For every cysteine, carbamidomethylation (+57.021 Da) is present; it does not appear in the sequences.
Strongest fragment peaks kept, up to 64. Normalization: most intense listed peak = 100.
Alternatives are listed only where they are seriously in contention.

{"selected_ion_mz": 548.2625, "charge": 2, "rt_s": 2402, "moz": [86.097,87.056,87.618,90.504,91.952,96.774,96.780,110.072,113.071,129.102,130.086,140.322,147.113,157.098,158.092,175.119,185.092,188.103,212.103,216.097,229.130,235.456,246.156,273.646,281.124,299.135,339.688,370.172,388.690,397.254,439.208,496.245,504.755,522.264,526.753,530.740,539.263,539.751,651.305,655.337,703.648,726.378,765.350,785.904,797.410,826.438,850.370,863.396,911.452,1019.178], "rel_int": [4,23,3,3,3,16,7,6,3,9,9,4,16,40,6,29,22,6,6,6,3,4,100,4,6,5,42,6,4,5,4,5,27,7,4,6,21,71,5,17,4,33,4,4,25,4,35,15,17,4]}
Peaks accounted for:
87.056 → a1+
158.092 → y1-NH3+
175.119 → y1+
188.103 → a2+
216.097 → b2+
229.130 → y2-NH3+
246.156 → y2+
339.688 → y5++
388.690 → y6-NH3++
522.264 → y4+
539.263 → precursor-H2O++
539.751 → precursor-NH3++
850.370 → b7+
863.396 → y7-NH3+
Sequences that fit:
  NTSDRFEAR	95%
Elemental formula: C44H70N16O17
Explained intensity: 52%
Protein match: Phosphoribosylformylglycinamidine synthase (purL, Q8XA46)
Position in protein: 1160-1168
Neutral mass: 1094.510 Da
Stretches of unproven order: N1-T2, S3-D4, F6-E7

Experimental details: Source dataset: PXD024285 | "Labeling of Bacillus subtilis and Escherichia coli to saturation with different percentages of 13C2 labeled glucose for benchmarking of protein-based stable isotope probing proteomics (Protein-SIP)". Organisms in this study: Escherichia coli and Bacillus subtilis subsp. subtilis 6051-HGW. Sample conditions: strain: K12; material: cells; medium: M9 minimal medium with glucose; treatment: glucose-2-13C labeling; dose: 0% 13C2 glucose (natural abundance). The protein sample was treated with trypsin for digestion. Recorded with HCD fragmentation (instrument: Q Exactive Plus).